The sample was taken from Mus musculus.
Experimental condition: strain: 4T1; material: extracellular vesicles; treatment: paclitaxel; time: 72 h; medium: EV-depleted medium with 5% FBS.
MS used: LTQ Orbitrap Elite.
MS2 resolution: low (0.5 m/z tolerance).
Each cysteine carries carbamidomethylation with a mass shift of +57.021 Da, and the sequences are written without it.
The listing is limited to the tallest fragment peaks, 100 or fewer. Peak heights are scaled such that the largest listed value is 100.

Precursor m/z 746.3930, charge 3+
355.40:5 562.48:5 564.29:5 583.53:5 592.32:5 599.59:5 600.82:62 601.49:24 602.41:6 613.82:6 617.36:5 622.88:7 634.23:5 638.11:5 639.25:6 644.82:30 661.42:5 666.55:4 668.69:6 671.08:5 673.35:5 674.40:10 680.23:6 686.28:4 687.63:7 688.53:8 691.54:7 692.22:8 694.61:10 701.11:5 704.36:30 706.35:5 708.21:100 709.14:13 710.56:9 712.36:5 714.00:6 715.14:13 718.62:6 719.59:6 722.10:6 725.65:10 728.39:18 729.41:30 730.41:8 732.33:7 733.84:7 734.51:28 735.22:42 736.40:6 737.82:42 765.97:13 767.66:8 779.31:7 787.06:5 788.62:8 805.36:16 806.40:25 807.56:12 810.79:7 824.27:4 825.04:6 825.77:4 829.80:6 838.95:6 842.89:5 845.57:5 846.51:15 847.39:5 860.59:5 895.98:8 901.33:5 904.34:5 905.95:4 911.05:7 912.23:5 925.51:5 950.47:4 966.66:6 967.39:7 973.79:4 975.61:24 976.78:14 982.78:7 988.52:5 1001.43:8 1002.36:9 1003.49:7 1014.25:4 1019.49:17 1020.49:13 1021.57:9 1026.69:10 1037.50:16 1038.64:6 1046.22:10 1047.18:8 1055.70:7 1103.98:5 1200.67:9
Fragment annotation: 846.51 y8; 975.61 y9; 1200.67 y11; 600.82 y11++; 911.05 y16++; 1037.50 b8; 729.41 y7-H2O; 805.36 b6-H2O; 806.40 b6-NH3; 1019.49 b8-H2O; 708.21 y13++ or b5; 1046.22 b18++ or y18-H2O++; 807.56 b6-NH3 isotope; 847.39 y8 isotope; 976.78 y9 isotope; 1038.64 b8 isotope
Leading candidate: QCQYKDTLPKEVFPTLAAK
Confidence: firm, 99%
Elemental formula: C101H161N25O30S
Monoisotopic mass: 2236.1562 Da
Matched intensity: 34%
Species: Mus musculus
Neutral mass: 2236.157 Da
Order not shown by the fragments: Q1-Q3, Y4-L8, P9-K10, V12-K19